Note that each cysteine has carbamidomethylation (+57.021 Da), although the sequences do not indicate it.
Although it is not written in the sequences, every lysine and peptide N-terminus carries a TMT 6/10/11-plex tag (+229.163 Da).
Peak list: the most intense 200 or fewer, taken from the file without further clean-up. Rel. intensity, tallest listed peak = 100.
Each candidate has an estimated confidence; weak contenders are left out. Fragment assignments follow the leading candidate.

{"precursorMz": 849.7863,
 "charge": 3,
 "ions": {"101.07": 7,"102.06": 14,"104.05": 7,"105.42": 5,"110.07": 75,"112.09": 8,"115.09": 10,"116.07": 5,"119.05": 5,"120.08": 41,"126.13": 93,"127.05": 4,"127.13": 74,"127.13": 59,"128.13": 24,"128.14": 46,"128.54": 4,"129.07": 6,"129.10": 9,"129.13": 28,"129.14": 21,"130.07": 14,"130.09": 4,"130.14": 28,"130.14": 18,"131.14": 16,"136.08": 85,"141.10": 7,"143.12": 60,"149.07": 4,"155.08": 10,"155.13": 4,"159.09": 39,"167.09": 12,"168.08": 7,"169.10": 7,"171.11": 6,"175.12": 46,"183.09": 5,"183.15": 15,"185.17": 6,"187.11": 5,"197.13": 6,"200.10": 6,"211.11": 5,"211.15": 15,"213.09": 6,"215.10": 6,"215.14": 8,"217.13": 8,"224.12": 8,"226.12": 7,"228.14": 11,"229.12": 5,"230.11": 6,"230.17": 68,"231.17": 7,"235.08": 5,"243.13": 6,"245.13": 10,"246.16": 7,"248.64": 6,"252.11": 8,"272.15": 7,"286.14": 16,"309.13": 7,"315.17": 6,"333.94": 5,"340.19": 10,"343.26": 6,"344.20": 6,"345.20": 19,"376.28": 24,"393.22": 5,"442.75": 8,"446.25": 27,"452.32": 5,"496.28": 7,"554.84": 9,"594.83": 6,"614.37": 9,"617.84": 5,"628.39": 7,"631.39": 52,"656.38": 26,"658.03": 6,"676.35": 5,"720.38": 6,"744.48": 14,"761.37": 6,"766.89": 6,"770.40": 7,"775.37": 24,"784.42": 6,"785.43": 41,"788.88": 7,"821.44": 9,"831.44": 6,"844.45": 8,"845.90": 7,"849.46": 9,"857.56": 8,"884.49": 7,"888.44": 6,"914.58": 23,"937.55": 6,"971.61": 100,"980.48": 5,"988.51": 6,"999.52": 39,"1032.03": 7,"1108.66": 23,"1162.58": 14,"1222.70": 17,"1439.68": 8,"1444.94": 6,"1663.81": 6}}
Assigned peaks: y1 +R 175.12, y5 631.39, y6 +L 744.48, y7 +I 857.56, y8 +G 914.58, y9 +G 971.61, y10 +H 1108.66, y10++ 554.84, y11 +N 1222.70, b1 +D 345.20, b2 +T 446.25, b4 +PI 656.38, b5 +E 785.43, b6 +V 884.49, b7 +D 999.52, b8 +Y 1162.58, b10 +YN 1439.68, b11++ +H 788.88, b13++ +GG 845.90, y5-NH3 614.37, a4 628.39, internal-GI-CO 143.12, internal-GI 171.11, internal-PI-CO 183.15, internal-VD-CO 187.11, internal-EV-H2O 211.11, internal-PI 211.15, internal-VD 215.10, internal-IE-CO 215.14, internal-PF-CO 217.13, internal-NH-CO 224.12, internal-GGI 228.14, internal-EV 229.12, internal-IE 243.13, internal-PF 245.13, internal-NH 252.11, internal-NHG 309.13, internal-PIE 340.19, internal-PFV 344.20, immonium E 102.06, immonium H 110.07, immonium R-NH3 112.09, immonium F 120.08, immonium Y 136.08, tag ion 230.17, reporter 126.13, reporter 127.13, reporter 127.13, reporter 128.13, reporter 128.14, reporter 129.13, reporter 129.14, reporter 130.14, reporter 130.14, reporter 131.14, tag ion M+1 231.17
Rank 1: DTPIEVDYYNHGGILPFVLR
Posterior probability: 0.99
Precursor error: -0.1 ppm; Explained intensity: 75%; Bond coverage: 15 of 19; Neutral mass: 2546.337 Da; Cleavage: one end was not made by the enzyme; Stretches of unproven order: P3-I4, P16-L19

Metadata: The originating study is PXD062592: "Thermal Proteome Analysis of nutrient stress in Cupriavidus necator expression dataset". The sample is from Cupriavidus necator H16. The proteins were cleaved with trypsin. MS used: Q Exactive. Peaks come from MaxQuant's processed lists, in which most multiply charged fragments are given as 1+.